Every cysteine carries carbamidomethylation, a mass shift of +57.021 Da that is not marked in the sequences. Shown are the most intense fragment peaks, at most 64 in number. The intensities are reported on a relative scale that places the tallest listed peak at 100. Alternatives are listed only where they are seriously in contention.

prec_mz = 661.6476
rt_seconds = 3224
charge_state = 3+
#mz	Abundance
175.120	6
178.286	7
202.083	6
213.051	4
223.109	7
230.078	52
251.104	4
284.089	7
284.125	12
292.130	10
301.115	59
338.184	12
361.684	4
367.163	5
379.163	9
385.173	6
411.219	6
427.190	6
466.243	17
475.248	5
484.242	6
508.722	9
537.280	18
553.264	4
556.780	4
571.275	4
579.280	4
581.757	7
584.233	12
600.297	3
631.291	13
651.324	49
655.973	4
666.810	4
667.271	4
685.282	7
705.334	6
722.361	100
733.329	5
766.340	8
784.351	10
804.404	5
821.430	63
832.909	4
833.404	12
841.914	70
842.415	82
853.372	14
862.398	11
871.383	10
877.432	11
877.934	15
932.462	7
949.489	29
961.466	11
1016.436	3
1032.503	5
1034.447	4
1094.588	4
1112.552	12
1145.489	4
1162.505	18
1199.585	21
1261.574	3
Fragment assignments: 175.120: y1 +R, 338.184: y2 +Y, 466.243: y3 +Q, 537.280: y4 +A, 651.324: y5 +N, 722.361: y6 +A, 361.684: y6^2, 821.430: y7 +V, 411.219: y7^2, 949.489: y8 +Q, 475.248: y8^2, 1112.552: y9 +Y, 556.780: y9^2, 1199.585: y10 +S, 600.297: y10^2, 841.914: y15^2, 877.432: y16^2 +A, 230.078: b2 +ND, 301.115: b3 +A, 584.233: b6 +PGE, 685.282: b7 +T, 784.351: b8 +V, 871.383: b9 +S, 1034.447: b10 +Y, 1162.505: b11 +Q, 1261.574: b12 +V, 705.334: y6-NH3, 804.404: y7-NH3, 932.462: y8-NH3, 832.909: y15-H2O^2, 833.404: y15-NH3^2, 213.051: b2-NH3, 284.089: b3-NH3, 667.271: b7-H2O, 766.340: b8-H2O, 853.372: b9-H2O, 1016.436: b10-H2O, 1145.489: b11-NH3, 202.083: a2, 655.973: prec-NH3^3, 223.109: internal SY-CO, 251.104: internal SY, 284.125: internal DAP, 292.130: internal YQ, 379.163: internal SYQ, 385.173: internal PGET, 484.242: internal PGETV, 571.275: internal PGETVS, 842.415: y15^2+i, 877.934: y16^2+i
Match: NDAPGETVSYQVANAQYR
How sure: 0.99
Runners-up: nothing close
Mods: none
Theoretical neutral mass: 1981.9130 Da
Mass error: +4.0 ppm
Share of listed intensity explained: 90%
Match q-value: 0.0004
Species: Escherichia coli
Residues whose order the peaks leave open: N1-D2, P4-E6

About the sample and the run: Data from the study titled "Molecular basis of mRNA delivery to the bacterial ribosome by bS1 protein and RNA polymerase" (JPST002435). Sample from Escherichia coli. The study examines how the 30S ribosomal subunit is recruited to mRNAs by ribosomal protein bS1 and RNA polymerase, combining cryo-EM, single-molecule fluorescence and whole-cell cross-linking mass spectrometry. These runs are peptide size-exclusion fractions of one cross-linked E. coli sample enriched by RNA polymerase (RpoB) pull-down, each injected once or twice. The digest was prepared with trypsin. Fragmentation: HCD; instrument: Orbitrap Fusion Lumos.